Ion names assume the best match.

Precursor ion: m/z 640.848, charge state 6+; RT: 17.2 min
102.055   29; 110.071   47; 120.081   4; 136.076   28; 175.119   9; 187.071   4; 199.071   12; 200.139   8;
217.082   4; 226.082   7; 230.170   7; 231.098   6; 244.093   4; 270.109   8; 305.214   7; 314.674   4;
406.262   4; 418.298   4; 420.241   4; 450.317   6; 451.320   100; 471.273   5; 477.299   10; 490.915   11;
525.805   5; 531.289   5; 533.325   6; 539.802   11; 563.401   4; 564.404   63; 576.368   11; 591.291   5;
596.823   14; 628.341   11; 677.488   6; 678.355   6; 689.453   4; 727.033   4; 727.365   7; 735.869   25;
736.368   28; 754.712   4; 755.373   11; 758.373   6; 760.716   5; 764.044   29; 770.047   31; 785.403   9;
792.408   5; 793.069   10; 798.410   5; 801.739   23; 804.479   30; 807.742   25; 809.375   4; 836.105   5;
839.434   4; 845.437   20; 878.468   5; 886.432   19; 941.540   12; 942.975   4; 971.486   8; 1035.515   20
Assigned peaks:
451.320,y1
564.404,y2
110.071,immonium H
770.047,b18+++
804.479,b5
102.055,immonium E
136.076,immonium Y
736.368,b17+++
735.869,b10++
807.742,b19+++
1035.515,b16++
845.437,b20+++
886.432,b13++
596.823,b8++
941.540,b6
199.071,DT-H2O internal
490.915,b10+++
539.802,b7++
576.368,b3
477.299,b2
785.403,b11++
971.486,b15++
226.082,EN-H2O internal
305.214,tag ion
231.098,TE internal
678.355,b9++
677.488,y3
878.468,b21+++
471.273,b6++
591.291,b13+++
942.975,b14++
406.262,b1
217.082,DT internal
689.453,b4
187.071,AD internal
244.093,EN internal
Sequence: (+304.21)-TAVIDHHNYDVSDLGQHTLIVADTENLLK(+304.21)
Estimated probability: 99%
Formula: C157[13C]14H273N41[15N]4O54; Theoretical neutral mass: 3839.0351 Da; Share of listed intensity explained: 75%; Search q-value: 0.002; Protein match: Dolichyl-diphosphooligosaccharide--protein glycosyltransferase 48 kDa subunit (Ddost, O54734); Location: 139-167; Taxon: Mus musculus; Residues the ladder does not order: S12-D13, A22-N26

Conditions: The specimen is from Mus musculus. Sample details: material: hematopoietic progenitor cells; extract: total proteome; mixed genotypes: Csnk1a1 wild type, heterozygous floxed, haploinsufficient, E98V mutant; fraction: 28. The digesting enzyme was trypsin. Run on Orbitrap Exploris 480, fragmented with HCD.